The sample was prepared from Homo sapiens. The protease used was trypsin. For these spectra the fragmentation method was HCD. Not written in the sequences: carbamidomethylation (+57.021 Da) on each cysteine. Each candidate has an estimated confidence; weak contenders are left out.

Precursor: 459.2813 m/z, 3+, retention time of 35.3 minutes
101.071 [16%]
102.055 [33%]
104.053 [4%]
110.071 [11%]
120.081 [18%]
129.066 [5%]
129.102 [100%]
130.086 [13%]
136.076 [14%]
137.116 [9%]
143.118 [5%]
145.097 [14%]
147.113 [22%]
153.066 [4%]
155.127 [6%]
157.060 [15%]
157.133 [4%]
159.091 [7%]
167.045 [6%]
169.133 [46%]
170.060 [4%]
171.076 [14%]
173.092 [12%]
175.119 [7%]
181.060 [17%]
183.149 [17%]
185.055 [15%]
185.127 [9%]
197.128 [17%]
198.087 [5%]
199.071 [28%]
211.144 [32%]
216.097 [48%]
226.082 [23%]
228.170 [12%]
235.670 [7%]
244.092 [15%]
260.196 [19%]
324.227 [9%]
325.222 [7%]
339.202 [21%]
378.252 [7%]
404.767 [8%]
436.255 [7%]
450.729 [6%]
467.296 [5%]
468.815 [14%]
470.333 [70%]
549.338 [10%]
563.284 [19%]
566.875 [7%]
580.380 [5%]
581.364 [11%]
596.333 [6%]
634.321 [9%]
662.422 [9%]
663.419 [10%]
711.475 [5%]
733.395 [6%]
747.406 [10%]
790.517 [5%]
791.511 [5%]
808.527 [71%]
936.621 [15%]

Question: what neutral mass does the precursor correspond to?
The neutral mass is 1374.822 Da, from (m/z − 1.00728) × 3.

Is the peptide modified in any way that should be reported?
No, nothing to report.

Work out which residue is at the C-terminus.
Lysine, symbol K.

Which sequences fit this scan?
NEPVKPLQPLIK
Certainty: 99%

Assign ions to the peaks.
Q immonium (101.071), E immonium (102.055), y1-H2O (129.102), y1-NH3 (130.086), y1 (147.113), a2 (216.097), b2-H2O (226.082), y4^2+ (235.670), b2 (244.092), y2 (260.196), int(PLI) (324.227), int(PVK) (325.222), int(PLQ) (339.202), y10^3+ (378.252), y7^2+ (404.767), int(PLQP) (436.255), int(KPLQ) (467.296), y8^2+ (468.815), y4 (470.333), int(PLQPL) (549.338), y10^2+ (566.875), y5-NH3 (581.364), int(PLQPLI) (662.422), int(PVKPLQ) (663.419), y6 (711.475), y7 (808.527), y8 (936.621)